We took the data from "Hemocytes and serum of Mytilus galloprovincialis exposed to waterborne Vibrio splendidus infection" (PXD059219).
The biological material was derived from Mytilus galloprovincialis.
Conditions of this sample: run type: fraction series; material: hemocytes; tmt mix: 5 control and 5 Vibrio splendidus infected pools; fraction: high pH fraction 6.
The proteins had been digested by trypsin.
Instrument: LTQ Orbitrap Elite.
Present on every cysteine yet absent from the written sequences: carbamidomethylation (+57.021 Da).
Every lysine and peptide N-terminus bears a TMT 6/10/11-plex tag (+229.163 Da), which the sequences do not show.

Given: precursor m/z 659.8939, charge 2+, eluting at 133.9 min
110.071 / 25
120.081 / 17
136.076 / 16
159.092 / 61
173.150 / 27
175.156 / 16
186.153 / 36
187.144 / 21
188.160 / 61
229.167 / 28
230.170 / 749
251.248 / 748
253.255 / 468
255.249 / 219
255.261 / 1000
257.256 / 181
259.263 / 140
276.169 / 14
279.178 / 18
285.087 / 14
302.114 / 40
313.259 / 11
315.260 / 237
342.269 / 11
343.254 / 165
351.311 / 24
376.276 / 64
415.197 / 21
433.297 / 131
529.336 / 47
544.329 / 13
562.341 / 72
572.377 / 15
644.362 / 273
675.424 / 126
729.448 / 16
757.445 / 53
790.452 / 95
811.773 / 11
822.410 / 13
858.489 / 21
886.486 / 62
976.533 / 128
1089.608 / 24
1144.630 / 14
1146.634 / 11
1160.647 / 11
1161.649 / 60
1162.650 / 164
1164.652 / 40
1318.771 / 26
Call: unassigned